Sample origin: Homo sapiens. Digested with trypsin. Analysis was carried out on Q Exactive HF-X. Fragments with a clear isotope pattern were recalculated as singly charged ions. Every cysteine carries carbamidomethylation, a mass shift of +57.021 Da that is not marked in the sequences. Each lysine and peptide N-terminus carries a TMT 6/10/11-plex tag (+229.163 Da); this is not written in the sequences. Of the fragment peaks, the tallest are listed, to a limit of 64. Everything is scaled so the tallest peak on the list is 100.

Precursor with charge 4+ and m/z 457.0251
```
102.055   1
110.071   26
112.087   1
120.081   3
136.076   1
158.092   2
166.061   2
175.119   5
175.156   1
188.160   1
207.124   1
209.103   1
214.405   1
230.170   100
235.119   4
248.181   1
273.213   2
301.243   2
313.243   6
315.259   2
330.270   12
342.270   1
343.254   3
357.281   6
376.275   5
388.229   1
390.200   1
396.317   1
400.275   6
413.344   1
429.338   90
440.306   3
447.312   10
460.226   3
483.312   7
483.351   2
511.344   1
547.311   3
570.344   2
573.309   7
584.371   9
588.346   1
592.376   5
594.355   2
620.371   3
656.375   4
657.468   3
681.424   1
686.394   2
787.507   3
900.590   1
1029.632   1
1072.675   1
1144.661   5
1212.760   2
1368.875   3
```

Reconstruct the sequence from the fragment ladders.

The precursor appears at m/z 457.0251 with charge 4+; its neutral mass is 1824.071 Da.

With water plus a proton (19.018) as the starting point, the y ladder from the C-terminus reads:
y1 376.275: +357.257 = K(+229.16)
y2 447.312: +71.037 = A
y3 584.371: +137.059 = H
y4 681.424: +97.053 = P
Going from the last y ion to the whole peptide (MH+): 1143.65 = an unresolved gap

Stepping through the b ions from the N-terminus, beginning from a proton (1.007):
b(n) 787.507: +786.500 = an unresolved gap
b(n) 900.590: +113.083 = L/I
b(n) 1029.632: +129.042 = E
b(n) 1144.661: +115.029 = D

Sequence with mass gaps: {786.500}LEDPHAK. Mass does not tell L from I, so L stands for either.

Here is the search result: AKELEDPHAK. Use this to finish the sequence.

The gap of 786.500 is (+229.16)-AK(+229.16)E, calculated 786.501.
Its calculated mass is 1824.071 Da, and the precursor gives 1824.071.

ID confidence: 0.99
Identified fragments:
102.055: imm. E
110.071: imm. H
230.170: intact tag
273.213: a1
376.275: y1
447.312: y2
584.371: y3
681.424: y4
787.507: b3
900.590: b4
1029.632: b5
1144.661: b6